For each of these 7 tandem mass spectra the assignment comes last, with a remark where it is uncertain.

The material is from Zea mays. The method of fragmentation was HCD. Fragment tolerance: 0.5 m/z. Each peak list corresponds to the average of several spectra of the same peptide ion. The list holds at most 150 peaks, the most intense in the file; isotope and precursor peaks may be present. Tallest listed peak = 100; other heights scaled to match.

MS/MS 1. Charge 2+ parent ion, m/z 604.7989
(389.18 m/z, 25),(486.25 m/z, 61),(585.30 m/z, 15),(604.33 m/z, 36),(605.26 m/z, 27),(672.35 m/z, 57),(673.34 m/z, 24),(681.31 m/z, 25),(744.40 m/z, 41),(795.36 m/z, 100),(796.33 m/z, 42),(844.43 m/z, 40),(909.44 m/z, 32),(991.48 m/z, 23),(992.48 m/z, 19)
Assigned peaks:
m/z 389.18: y3
m/z 795.36: y6
m/z 796.33: y6+i
Likeliest peptide: GDGALDQYITR 60% / anything else 40%

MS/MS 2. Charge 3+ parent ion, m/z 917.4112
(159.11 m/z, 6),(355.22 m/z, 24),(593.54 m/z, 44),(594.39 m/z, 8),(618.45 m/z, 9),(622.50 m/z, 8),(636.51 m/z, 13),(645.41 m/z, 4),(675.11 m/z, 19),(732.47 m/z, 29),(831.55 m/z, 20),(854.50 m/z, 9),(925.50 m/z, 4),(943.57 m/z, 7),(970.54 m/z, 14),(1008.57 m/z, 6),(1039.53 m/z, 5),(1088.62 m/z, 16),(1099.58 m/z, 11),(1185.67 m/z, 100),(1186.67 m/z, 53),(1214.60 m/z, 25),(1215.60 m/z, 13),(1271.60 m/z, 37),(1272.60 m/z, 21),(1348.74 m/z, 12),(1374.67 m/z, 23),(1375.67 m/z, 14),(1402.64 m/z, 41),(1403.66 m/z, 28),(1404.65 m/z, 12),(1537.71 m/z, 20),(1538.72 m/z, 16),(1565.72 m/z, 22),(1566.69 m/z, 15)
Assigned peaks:
m/z 159.11: Imm-W
m/z 593.54: y10(2+)
m/z 636.51: b11(2+)
m/z 675.11: y11(2+)
m/z 732.47: y6
m/z 831.55: y7
m/z 970.54: b8
m/z 1088.62: y9
m/z 1099.58: b9
m/z 1185.67: y10
m/z 1186.67: y10+i
m/z 1214.60: b10
m/z 1215.60: b10+i
m/z 1271.60: b11
m/z 1272.60: b11+i
m/z 1348.74: y11
m/z 1374.67: a12
m/z 1402.64: b12
m/z 1403.66: b12+i
m/z 1537.71: a13
m/z 1565.72: b13
m/z 1566.69: b13+i
Likeliest peptide: GGRPEFYYEDGMYPEQVDWVGQK 90%
Mods: none
Molecular formula: C125H172N30O39S

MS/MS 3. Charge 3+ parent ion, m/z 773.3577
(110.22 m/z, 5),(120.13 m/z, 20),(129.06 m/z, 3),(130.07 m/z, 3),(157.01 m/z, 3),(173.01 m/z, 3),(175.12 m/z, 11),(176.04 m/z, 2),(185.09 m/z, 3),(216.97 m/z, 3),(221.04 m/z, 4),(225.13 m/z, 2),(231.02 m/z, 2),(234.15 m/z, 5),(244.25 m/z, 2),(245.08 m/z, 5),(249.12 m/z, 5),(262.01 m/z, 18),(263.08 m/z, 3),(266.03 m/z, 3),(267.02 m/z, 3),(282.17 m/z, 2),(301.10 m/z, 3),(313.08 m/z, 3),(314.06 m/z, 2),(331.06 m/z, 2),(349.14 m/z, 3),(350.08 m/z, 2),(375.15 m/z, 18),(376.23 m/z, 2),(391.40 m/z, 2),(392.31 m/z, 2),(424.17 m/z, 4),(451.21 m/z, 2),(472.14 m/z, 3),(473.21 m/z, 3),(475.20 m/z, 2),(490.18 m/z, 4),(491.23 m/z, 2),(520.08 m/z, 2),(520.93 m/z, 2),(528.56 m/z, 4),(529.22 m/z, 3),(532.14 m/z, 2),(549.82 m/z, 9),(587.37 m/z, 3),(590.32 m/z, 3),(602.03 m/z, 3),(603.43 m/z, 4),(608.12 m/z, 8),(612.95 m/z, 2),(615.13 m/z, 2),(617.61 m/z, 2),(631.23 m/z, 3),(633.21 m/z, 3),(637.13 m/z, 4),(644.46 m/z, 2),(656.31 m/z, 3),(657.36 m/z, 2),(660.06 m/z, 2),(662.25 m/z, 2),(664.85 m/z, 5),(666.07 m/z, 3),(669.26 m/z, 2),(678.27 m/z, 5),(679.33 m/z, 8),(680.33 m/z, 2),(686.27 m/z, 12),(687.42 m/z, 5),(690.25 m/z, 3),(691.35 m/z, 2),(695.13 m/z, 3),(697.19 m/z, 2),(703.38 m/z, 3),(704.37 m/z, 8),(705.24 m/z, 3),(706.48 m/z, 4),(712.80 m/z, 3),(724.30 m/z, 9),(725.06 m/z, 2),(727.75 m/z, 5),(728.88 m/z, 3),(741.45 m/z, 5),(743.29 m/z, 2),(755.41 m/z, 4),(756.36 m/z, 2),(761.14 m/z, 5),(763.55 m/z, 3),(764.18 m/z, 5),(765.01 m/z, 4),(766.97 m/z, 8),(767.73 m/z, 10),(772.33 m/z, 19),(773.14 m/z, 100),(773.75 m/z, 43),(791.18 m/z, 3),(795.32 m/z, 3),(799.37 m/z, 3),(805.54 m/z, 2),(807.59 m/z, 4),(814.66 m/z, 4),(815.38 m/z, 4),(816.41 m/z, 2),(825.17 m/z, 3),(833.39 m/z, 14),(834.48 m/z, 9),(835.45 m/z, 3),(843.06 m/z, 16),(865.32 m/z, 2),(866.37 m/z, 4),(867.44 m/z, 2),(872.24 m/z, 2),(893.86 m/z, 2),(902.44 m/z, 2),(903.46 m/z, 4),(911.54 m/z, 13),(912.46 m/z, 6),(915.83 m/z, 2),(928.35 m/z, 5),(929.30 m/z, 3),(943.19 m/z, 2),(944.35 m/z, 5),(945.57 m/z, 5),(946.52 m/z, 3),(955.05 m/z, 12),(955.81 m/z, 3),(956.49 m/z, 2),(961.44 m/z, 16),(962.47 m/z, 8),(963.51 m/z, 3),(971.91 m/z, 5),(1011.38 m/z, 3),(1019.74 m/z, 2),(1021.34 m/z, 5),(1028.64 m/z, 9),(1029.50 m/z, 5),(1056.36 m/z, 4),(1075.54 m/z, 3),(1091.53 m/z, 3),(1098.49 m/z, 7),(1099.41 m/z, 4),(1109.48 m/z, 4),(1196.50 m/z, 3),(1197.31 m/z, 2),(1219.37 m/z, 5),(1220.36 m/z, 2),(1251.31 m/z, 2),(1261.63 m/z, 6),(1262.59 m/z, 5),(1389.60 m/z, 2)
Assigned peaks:
m/z 120.13: Imm-F
m/z 157.01: y1-18
m/z 175.12: y1
m/z 245.08: b2-17
m/z 262.01: b2
m/z 375.15: y3
m/z 376.23: y3+i
m/z 473.21: y4-17
m/z 490.18: y4
m/z 529.22: b9(2+)
m/z 549.82: y9(2+)
m/z 603.43: y5
m/z 631.23: y10(2+)
m/z 633.21: b5
m/z 679.33: b11(2+)
m/z 686.27: y6-18 or y17(3+)
m/z 690.25: b6
m/z 704.37: y6
m/z 705.24: y6+i
m/z 724.30: y18(3+)
m/z 743.29: b12(2+)
m/z 833.39: y7
m/z 834.48: y7+i
m/z 928.35: b8
m/z 929.30: b8+i
m/z 961.44: y8
m/z 962.47: y8+i
m/z 1098.49: y9
m/z 1099.41: y9+i
m/z 1261.63: y10
m/z 1262.59: y10+i
Likeliest peptide: FNFSHGTHQ[Deamidated]YHQETLDSLR 50% / FN[Deamidated]FSHGTHQYHQETLDSLR 40%
Positional isomers that this scan does not fully resolve.

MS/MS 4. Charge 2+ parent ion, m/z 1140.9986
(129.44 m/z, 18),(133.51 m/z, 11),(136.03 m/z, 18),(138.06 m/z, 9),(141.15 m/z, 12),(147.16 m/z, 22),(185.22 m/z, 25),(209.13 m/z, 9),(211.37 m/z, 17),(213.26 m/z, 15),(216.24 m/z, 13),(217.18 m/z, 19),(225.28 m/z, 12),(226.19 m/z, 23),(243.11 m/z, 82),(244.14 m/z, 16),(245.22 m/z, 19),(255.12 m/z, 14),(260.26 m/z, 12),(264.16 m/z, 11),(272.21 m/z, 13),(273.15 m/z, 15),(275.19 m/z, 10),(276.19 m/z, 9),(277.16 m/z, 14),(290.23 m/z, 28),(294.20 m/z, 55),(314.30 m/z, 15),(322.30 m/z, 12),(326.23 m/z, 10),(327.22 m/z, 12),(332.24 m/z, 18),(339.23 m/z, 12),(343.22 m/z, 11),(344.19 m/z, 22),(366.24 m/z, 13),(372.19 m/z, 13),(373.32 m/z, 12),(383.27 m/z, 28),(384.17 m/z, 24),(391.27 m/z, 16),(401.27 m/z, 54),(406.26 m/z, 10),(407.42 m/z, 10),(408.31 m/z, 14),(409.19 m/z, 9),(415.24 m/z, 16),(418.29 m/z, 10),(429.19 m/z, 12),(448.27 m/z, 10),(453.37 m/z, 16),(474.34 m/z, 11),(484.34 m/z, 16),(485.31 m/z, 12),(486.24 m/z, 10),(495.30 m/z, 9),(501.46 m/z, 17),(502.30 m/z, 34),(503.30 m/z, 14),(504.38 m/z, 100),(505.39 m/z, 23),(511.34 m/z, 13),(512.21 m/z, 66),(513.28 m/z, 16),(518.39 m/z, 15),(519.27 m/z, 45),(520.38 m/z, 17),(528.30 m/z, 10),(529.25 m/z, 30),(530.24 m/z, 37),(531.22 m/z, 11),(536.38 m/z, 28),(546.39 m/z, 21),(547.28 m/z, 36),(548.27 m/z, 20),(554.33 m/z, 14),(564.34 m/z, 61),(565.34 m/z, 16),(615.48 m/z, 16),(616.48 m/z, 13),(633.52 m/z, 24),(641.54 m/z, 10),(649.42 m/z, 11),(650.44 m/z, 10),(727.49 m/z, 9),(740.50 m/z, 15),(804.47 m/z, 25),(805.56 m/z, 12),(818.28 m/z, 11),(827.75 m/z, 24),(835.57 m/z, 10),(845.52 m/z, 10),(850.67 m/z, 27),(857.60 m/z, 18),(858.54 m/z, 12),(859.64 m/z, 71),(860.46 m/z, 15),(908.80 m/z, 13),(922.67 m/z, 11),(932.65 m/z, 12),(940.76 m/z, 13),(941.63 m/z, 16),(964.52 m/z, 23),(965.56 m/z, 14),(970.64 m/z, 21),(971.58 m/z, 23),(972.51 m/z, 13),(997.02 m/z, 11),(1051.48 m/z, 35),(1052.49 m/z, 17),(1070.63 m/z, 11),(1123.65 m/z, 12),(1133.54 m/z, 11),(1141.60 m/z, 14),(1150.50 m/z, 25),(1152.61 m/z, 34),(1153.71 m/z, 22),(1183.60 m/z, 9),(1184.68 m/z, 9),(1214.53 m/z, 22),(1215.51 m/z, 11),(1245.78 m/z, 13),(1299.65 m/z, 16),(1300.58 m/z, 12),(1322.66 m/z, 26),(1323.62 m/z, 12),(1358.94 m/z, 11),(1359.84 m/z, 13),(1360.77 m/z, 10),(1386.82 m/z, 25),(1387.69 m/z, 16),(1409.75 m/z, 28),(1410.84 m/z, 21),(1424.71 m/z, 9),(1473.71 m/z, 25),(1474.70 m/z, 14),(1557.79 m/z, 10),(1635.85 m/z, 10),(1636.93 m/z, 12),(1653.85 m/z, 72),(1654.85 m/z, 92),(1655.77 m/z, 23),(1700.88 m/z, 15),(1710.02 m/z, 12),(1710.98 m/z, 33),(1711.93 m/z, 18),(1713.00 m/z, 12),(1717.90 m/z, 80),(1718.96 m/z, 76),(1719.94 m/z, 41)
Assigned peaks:
m/z 136.03: Imm-Y
m/z 141.15: b2-18
m/z 147.16: y1
m/z 245.22: a3
m/z 255.12: b3-18
m/z 273.15: b3
m/z 294.20: y2
m/z 383.27: b4-18
m/z 401.27: b4
m/z 407.42: y3
m/z 504.38: y4
m/z 505.39: y4+i
m/z 546.39: b5-18
m/z 547.28: b5-17
m/z 564.34: b5
m/z 565.34: b5+i
m/z 633.52: y5
m/z 804.47: y7
m/z 805.56: y7+i
m/z 859.64: y15(2+)
m/z 964.52: y8 or b9-18
m/z 1051.48: y9
m/z 1052.49: y9+i
m/z 1152.61: y10
m/z 1153.71: y10+i
m/z 1299.65: y11
m/z 1473.71: y13
m/z 1474.70: y13+i
m/z 1717.90: y15
m/z 1718.96: y15+i
Likeliest peptide: GTNQYPFSSM[Oxidation]TSC[Carbamidomethyl]GNEPIFK 99%
Mods: oxidation on M10 and carbamidomethylation on C13
Molecular formula: C98H145N25O34S2

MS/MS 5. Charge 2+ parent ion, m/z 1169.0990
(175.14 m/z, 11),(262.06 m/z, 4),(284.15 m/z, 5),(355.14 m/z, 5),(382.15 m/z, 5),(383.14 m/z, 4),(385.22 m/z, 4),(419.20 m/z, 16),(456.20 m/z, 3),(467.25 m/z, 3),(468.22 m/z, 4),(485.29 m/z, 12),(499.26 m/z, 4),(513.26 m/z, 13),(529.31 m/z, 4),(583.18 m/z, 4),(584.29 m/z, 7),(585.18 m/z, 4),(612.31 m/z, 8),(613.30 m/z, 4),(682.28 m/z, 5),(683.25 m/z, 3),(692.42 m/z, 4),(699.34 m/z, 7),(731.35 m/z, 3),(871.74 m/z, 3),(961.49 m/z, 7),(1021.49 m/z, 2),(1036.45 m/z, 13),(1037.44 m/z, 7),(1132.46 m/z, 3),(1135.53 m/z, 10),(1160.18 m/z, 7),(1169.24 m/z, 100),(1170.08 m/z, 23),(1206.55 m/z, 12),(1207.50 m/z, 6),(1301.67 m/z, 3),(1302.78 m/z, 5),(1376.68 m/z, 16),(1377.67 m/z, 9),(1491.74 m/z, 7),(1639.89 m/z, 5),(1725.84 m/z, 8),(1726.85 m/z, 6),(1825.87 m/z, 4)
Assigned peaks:
m/z 175.14: y1
m/z 284.15: b3-17
m/z 382.15: b4-18
m/z 419.20: y3
m/z 485.29: a5
m/z 513.26: b5
m/z 612.31: b6
m/z 613.30: b6+i
m/z 682.28: b7-17
m/z 699.34: b7
m/z 961.49: b9
m/z 1036.45: y9
m/z 1037.44: y9+i
m/z 1135.53: y10
m/z 1160.18: prec-18(2+)
m/z 1206.55: y11
m/z 1207.50: y11+i
m/z 1301.67: b13
m/z 1376.68: y13
m/z 1377.67: y13+i
m/z 1491.74: y14
m/z 1725.84: y16
m/z 1726.85: y16+i
Likeliest peptide: KGDVIVSFDGIAVGC[Carbamidomethyl]EATVPFR 90%
Mods: carbamidomethylation on C15
Molecular formula: C104H165N27O32S

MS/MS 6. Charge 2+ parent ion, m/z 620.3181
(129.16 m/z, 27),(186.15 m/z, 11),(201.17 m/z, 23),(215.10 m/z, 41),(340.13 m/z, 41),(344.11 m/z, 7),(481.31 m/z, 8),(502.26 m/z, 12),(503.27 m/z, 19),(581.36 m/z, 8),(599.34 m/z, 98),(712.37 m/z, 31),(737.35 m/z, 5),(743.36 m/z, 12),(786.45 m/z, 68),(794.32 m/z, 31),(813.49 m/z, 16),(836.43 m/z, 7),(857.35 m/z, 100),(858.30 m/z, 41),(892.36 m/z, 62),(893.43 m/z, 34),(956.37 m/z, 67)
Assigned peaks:
m/z 129.16: y1-18
m/z 481.31: b5-17
m/z 857.35: y7
m/z 858.30: y7+i
m/z 956.37: y8
Likeliest peptide: GLLVDDIM[Oxidation]GYK 60% / anything else 40%

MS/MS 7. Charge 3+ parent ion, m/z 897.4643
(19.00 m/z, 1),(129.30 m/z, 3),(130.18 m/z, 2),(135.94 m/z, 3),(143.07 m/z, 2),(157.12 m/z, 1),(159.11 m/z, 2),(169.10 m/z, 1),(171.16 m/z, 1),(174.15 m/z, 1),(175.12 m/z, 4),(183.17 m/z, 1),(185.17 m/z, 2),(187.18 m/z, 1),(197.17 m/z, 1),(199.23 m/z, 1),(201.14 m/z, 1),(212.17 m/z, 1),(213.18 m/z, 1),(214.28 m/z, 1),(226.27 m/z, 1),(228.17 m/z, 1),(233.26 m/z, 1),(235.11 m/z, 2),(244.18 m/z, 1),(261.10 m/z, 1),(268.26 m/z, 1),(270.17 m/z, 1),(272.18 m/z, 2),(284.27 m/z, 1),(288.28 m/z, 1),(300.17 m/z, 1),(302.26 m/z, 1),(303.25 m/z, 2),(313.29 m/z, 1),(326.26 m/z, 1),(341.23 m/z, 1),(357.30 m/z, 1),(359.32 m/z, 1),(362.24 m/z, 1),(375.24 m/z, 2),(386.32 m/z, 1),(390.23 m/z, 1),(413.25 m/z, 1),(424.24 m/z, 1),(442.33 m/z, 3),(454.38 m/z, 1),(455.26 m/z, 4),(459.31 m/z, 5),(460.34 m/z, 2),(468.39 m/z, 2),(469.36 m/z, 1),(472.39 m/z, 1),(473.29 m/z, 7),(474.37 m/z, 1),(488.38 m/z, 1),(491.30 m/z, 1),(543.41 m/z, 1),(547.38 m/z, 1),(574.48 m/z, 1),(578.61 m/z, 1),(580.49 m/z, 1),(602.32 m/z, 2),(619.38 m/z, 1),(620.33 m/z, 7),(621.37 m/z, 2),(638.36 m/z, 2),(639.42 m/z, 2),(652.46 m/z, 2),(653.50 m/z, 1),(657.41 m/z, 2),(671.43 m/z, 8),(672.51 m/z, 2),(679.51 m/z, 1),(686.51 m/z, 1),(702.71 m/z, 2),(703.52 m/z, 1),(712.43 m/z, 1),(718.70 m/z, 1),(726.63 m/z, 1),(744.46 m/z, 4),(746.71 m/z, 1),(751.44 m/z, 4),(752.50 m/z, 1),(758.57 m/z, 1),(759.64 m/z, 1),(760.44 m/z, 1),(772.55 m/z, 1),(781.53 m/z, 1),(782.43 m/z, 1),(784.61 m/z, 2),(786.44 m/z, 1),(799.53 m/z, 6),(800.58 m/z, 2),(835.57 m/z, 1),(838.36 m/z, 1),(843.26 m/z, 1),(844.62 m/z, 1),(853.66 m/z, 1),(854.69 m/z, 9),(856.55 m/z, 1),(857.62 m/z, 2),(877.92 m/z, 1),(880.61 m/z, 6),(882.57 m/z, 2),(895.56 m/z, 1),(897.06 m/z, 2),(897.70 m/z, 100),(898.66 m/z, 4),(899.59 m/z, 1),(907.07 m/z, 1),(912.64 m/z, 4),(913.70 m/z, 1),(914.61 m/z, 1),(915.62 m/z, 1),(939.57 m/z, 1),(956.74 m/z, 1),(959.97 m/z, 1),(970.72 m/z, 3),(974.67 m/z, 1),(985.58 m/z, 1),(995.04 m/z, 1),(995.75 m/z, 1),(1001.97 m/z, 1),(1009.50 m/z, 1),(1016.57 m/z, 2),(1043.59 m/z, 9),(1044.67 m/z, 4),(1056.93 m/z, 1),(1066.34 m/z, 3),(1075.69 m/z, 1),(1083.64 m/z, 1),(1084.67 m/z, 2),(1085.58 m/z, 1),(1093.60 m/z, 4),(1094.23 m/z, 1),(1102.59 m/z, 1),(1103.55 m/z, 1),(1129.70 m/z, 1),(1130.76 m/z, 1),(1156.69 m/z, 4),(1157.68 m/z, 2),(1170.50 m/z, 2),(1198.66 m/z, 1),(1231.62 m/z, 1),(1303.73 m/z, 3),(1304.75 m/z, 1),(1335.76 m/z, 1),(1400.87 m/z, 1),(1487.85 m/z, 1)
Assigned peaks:
m/z 157.12: y1-18
m/z 175.12: y1
m/z 235.11: b2
m/z 270.17: y2-18
m/z 288.28: y2
m/z 442.33: y4
m/z 602.32: b11(2+)
m/z 657.41: y6
m/z 744.46: y7
m/z 857.62: y8
m/z 907.07: y17(2+)
m/z 970.72: y9
m/z 1083.64: y10
m/z 1400.87: y13
m/z 1487.85: y14
Likeliest peptide: FSGTIPFQSTHSTESILLSSQPGLR 99%
Mods: none
Molecular formula: C119H188N32O39